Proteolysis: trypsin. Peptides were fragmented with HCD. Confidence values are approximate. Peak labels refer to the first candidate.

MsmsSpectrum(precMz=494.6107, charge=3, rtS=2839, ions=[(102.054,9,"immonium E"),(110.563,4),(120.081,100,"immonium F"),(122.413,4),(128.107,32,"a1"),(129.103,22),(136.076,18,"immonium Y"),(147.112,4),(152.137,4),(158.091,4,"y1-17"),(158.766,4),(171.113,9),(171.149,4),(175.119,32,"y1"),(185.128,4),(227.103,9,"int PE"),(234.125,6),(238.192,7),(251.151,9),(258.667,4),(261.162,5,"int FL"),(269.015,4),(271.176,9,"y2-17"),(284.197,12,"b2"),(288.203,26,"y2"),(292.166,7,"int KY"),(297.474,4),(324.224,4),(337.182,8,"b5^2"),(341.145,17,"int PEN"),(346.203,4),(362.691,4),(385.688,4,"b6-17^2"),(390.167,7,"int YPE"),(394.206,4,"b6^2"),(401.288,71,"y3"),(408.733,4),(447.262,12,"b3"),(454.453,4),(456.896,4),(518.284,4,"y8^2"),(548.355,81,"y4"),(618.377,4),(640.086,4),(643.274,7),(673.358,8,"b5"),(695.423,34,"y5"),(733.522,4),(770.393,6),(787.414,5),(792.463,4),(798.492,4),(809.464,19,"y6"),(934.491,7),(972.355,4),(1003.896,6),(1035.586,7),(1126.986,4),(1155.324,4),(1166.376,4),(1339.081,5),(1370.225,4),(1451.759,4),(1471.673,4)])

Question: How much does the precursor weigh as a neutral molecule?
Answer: The neutral mass is 1480.810 Da, from (m/z − 1.00728) × 3.

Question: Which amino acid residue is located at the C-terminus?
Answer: The residue is arginine (R).

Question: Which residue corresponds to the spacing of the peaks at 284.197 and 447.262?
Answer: Here the gap is 163.065, a match for tyrosine (Y) with its residue mass of 163.063.

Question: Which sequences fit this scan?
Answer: [Acetyl]-IKYPENFFLLR, almost certain

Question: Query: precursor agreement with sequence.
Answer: theoretical_mz=494.6099; error=+1.6 ppm.

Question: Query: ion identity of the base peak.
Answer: The signal at m/z 120.081 corresponds to immonium F, namely the immonium ion of phenylalanine.

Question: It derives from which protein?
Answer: Serine/threonine-protein phosphatase PP1-alpha catalytic subunit (PPP1CA, P62136), residues 112 to 122 (other genes whose proteins hold it: 2).

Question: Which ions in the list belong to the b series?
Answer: b2, b3, b5 and b6.